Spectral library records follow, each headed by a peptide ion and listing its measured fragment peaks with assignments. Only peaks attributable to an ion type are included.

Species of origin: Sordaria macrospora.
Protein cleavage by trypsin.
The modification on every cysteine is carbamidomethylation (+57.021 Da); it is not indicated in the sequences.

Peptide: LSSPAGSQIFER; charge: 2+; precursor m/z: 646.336
141.102/14 (PA-CO internal)
157.097/10 (SP-CO internal)
169.097/16 (PA internal)
173.128/9 (a2)
175.119/12 (y1)
183.112/20 (b2-H2O)
185.091/11 (SP internal)
201.123/6 (b2)
226.119/2 (PAG internal)
238.118/20 (SPA-H2O internal)
256.129/6 (SPA internal)
270.144/18 (b3-H2O)
304.161/4 (y2)
313.149/6 (SPAG internal)
441.209/2 (PAGSQ internal)
451.229/20 (y3)
493.755/6 (y9-H2O^2+)
502.762/80 (y9^2+)
537.271/23 (y10-H2O^2+)
546.276/20 (y10^2+)
554.288/2 (PAGSQI internal)
564.314/16 (y4)
692.369/14 (y5)
779.404/20 (y6)
818.412/4 (y7-H2O)
836.426/100 (y7)
907.461/64 (y8)
1004.514/68 (y9)
1091.545/17 (y10)
Conf.: 99%

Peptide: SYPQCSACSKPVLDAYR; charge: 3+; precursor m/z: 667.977
169.133/4 (PV-CO internal)
175.119/4 (y1)
197.129/2 (PV internal)
216.134/8 (SK internal)
223.107/69 (a2)
226.119/21 (PQ internal)
248.070/2 (CS internal)
251.103/6 (b2)
301.096/2 (CSA-H2O internal)
319.106/2 (CSA internal)
358.156/3 (CSK-H2O internal)
376.166/1 (CSK internal)
386.150/8 (PQC internal)
409.219/17 (y3)
417.230/10 (y7^2+)
473.182/3 (PQCS internal)
479.136/2 (CSAC internal)
524.246/8 (y4)
584.612/35 (y15^3+)
604.810/1 (y10^2+)
637.332/15 (y5)
640.325/4 (y11^2+)
683.840/6 (y12^2+)
704.246/3 (PQCSAC internal)
736.399/6 (y6)
755.337/1 (y13-NH3^2+)
763.859/29 (y13^2+)
819.376/5 (y14-NH3^2+)
827.886/12 (y14^2+)
833.451/100 (y7)
867.891/2 (y15-NH3^2+)
876.412/43 (y15^2+)
1048.579/10 (y9)
1208.597/9 (y10)
1366.677/9 (y12)
1526.716/11 (y13)
1636.741/20 (y14-H2O)
Conf.: 99%

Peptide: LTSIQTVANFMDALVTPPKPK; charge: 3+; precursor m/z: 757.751
187.144/20 (a2)
197.128/15 (b2-H2O)
215.139/15 (b2)
226.154/10 (y2-H2O)
244.166/12 (y2)
284.160/35 (b3-H2O)
323.208/27 (PPK internal)
329.182/5 (SIQ internal)
397.242/7 (b4-H2O)
424.254/5 (TPPK internal)
566.366/100 (y5)
667.414/55 (y6)
766.483/37 (y7)
879.568/11 (y8)
950.600/17 (y9)
1065.619/30 (y10)
1196.681/14 (y11)
1457.761/15 (y13)
1528.796/10 (y14)
1728.922/6 (y16)
Conf.: 99%

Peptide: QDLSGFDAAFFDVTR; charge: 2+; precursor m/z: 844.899
120.081/100 (Imm-F)
175.119/7 (y1)
201.125/7 (LS internal)
276.166/9 (y2)
340.149/17 (b3-NH3)
375.235/13 (y3)
407.156/24 (SGFD internal)
427.180/9 (b4-NH3)
484.203/10 (b5-NH3)
490.262/14 (y4)
637.326/40 (y5)
784.402/59 (y6)
855.436/54 (y7)
926.467/39 (y8)
1041.492/49 (y9)
Conf.: 98%

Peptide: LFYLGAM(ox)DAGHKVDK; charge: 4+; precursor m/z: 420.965
120.081/98 (Imm-F)
129.066/7 (GA internal)
129.102/31 (y1-H2O)
130.086/16 (y1-NH3)
136.075/100 (Imm-Y)
147.112/29 (y1)
171.112/6 (LG internal)
233.164/59 (a2)
249.159/47 (YL-CO internal)
261.159/34 (b2)
262.138/25 (y2)
263.068/10 (M(ox)D internal)
266.161/7 (HK internal)
277.154/8 (YL internal)
283.143/39 (FY-CO internal)
311.137/14 (FY internal)
323.180/6 (GHK internal)
334.105/5 (AM(ox)D internal)
334.176/6 (YLG internal)
342.194/6 (y6^2+)
361.208/15 (y3)
377.713/14 (y7^2+)
394.218/5 (AGHK internal)
424.220/21 (b3)
481.241/6 (FYLG internal)
489.301/14 (y4)
512.261/6 (y10-CH4SO^2+)
544.260/6 (y10^2+)
566.332/6 (a5)
594.328/7 (b5)
626.361/12 (y5)
665.364/9 (b6)
683.382/23 (y6)
754.418/20 (y7)
869.445/49 (y8)
934.459/11 (b9-CH4SO)
1016.480/45 (y9)
1144.537/41 (y11)
1193.625/24 (y12-CH4SO)
Conf.: 99%

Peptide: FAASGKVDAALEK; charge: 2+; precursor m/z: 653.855
120.081/39 (Imm-F)
129.102/100 (y1-H2O)
130.086/18 (y1-NH3)
143.081/7 (AA internal)
147.113/36 (y1)
191.118/15 (a2)
219.113/27 (b2)
258.145/12 (y2-H2O)
276.152/12 (y2)
509.278/13 (y10^2+)
531.318/10 (y5)
544.800/16 (y11^2+)
580.316/13 (y12^2+)
646.337/13 (y6)
930.519/19 (y9)
1017.551/17 (y10)
1088.584/17 (y11)
Conf.: 99%